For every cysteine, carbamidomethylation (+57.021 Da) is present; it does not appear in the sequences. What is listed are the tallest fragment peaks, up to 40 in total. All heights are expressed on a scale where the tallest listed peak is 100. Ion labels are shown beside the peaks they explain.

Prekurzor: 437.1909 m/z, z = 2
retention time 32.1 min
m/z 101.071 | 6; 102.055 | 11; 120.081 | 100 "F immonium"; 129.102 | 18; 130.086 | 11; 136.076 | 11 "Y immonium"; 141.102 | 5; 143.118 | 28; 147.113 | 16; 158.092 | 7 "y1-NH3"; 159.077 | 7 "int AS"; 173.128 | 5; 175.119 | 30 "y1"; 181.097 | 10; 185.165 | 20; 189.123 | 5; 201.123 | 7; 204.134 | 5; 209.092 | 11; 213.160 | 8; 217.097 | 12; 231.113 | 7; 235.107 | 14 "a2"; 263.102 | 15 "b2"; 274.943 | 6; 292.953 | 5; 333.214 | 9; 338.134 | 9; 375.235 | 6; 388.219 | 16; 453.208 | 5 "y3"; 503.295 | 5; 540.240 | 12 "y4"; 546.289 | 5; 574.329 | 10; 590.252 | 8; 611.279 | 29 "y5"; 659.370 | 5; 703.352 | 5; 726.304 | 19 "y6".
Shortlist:
- FDASYDR (very high)
Modified residues: none | Calculated monoisotopic mass: 872.3664 Da | Error: +0.9 ppm | Cleavages seen: 5 of 6 | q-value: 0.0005 | Source protein: peptidylprolyl isomerase (D9Q98_006958, A0A9D4TJ55) | Species: Chlorella vulgaris | Observed mass: 872.367 Da | Residues the ladder does not order: Y5-D6

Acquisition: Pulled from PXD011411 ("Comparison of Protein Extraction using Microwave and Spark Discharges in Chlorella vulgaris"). The sample material stems from Chlorella vulgaris. The sample: material: whole cells; treatment: spark discharge; extract: pellet; time: directly processed. Protein digestion was performed with trypsin. Acquisition: HCD on Q Exactive.